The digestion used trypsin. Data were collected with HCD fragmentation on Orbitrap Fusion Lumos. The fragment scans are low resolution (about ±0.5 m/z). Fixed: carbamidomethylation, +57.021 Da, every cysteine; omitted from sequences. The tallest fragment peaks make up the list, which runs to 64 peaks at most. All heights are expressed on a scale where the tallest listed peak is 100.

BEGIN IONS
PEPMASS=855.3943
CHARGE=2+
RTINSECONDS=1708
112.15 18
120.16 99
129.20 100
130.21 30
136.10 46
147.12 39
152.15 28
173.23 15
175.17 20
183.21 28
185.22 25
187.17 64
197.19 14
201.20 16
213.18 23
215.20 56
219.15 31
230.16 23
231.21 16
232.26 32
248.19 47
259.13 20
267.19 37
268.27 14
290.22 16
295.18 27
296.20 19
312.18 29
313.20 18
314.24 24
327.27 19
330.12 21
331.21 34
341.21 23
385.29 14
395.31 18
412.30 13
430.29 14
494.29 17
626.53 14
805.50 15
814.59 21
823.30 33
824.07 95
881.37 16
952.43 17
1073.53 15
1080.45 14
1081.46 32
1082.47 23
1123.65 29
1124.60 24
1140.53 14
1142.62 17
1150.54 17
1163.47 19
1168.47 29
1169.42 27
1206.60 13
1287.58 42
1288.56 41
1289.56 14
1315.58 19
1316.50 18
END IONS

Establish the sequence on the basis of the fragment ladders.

A neutral mass of 1708.774 Da follows from the precursor at m/z 855.3943 with charge 2+.

Reading the y ions from the C-terminus, with water plus a proton (19.018) as the start:
y1 147.12: +128.10 = K/Q
y2 248.19: +101.07 = T
y3 395.31: +147.12 = maybe F, or M(+15.99)
Remainder from the last y ion to MH+: 1314.47 = an unread stretch

With a proton (1.007) as the starting point, the b ladder from the N-terminus reads:
b2 295.18: +294.17 = tentatively F + F, or F + M(+15.99), or M + Y, or M(+15.99) + M(+15.99), order unknown
b? 881.37: +586.19 = an unread stretch
b? 952.43: +71.06 = A
b? 1081.46: +129.03 = E
b? 1168.47: +87.01 = S
b? 1315.58: +147.11 = F
Between the last b ion and the whole peptide (MH+ - H2O): 376.19 = an unread stretch

From these steps alone: <294.17><586.19>AESF<147.12>T(K/Q).

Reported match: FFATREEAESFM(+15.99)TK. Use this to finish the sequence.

294.17 Da is FF, whose residues add up to 294.137.
586.19 Da is ATREE, whose residues add up to 586.271.
147.12 Da is M(+15.99), whose residues add up to 147.035.
Total: 1708.777 Da calculated, 1708.774 Da from the precursor.

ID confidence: 0.99
Peak identities:
129.20,y1-18
147.12,y1
230.16,y2-18
248.19,y2
267.19,a2
295.18,b2
395.31,y3
881.37,b7
952.43,b8
1081.46,b9
1082.47,b9 isotope
1140.53,a10
1150.54,b10-18
1168.47,b10
1315.58,b11
1316.50,b11 isotope